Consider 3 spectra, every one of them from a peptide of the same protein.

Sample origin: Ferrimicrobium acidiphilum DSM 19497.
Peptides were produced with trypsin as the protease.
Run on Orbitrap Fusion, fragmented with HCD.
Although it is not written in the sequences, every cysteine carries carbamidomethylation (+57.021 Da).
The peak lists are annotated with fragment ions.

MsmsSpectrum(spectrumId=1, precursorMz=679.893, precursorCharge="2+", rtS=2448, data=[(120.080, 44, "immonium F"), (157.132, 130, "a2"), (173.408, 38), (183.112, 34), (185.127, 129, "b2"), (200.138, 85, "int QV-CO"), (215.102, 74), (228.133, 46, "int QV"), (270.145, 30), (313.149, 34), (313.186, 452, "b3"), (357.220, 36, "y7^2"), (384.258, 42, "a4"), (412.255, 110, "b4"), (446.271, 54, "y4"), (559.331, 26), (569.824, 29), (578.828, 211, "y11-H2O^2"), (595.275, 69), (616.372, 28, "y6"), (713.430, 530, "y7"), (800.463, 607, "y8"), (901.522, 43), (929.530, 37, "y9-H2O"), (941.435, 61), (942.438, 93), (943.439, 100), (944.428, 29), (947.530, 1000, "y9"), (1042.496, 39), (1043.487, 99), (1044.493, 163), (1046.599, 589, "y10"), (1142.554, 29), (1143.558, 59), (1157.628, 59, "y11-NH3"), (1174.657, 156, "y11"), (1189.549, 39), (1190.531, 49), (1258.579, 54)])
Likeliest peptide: AIQVFSPGLSALR [high, 99%]

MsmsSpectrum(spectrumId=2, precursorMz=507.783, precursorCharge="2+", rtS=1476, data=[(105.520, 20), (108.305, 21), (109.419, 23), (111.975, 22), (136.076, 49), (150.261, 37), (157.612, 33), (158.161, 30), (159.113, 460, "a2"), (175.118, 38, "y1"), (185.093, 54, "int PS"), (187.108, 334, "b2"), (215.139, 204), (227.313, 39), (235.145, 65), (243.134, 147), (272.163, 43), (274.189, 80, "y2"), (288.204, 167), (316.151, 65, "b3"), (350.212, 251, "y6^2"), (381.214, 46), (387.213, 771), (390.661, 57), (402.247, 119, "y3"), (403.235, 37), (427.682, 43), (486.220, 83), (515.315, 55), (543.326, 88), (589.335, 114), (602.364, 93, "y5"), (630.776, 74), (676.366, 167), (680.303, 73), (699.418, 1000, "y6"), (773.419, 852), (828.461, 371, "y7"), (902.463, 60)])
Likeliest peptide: SVEPSLQVR [high, 99%]

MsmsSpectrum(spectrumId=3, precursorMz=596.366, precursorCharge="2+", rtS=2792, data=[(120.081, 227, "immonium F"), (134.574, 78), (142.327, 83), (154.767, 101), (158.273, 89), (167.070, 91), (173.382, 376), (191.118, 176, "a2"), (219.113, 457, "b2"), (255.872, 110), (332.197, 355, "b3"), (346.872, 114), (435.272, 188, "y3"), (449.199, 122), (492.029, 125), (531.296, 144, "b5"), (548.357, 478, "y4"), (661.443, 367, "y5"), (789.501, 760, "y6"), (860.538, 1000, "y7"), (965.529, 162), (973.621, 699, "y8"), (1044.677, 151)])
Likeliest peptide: FALAQILFLR [high, 99%]

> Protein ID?
RNA polymerase-associated protein RapA (rapA, A0A0D8FVN3).

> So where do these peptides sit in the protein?
FALAQILFLR (189-198), SVEPSLQVR (436-444), AIQVFSPGLSALR (740-752).

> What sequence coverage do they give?
2% (32 of 1333 residues).